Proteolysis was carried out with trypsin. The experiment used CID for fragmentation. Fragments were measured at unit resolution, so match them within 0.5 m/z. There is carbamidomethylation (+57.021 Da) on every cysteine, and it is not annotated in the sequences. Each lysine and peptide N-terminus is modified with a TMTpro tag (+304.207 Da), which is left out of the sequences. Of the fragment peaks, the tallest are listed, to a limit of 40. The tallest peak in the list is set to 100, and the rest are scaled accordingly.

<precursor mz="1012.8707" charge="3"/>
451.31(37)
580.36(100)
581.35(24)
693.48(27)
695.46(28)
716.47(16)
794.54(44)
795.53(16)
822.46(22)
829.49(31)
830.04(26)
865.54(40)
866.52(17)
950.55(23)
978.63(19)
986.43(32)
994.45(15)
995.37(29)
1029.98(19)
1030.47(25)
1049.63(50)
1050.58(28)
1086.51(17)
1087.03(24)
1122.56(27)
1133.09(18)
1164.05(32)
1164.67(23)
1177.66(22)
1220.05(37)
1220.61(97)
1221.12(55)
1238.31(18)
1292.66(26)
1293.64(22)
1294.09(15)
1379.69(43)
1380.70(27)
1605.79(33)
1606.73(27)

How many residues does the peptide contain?
Length: 21 residues.

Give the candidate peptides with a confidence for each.
EQM(+15.99)IQVQDSPEPDQLLATLEK (0.99)

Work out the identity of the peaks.
y1+ at 451.31, y2+ at 580.36, y2+ isotope at 581.35, y3+ at 693.48, y10++ at 716.47, y4+ at 794.54, y4+ isotope at 795.53, b4+ at 822.46, y12++ at 829.49, y5+ at 865.54, y5+ isotope at 866.52, b5+ at 950.55, y6+ at 978.63, y15++ at 994.45, b15++ at 1030.47, b6+ at 1049.63, b6+ isotope at 1050.58, b16++ at 1087.03, b17++ at 1122.56, y18++ at 1164.67, b7+ at 1177.66, b19-H2O++ at 1220.05, y19++ at 1238.31, b8+ at 1292.66, b9+ at 1379.69, b9+ isotope at 1380.70, b11+ at 1605.79, b11+ isotope at 1606.73

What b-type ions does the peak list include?
b4, b5, b6, b7, b8, b9, b11, b15, b16 and b17.

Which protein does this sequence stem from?
Serine/threonine-protein phosphatase 6 regulatory subunit 1 (PPP6R1, Q9UPN7), residues 224 to 244.

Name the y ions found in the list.
y1, y2, y3, y4, y5, y6, y10, y12, y15, y18 and y19.

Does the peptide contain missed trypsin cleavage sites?
No.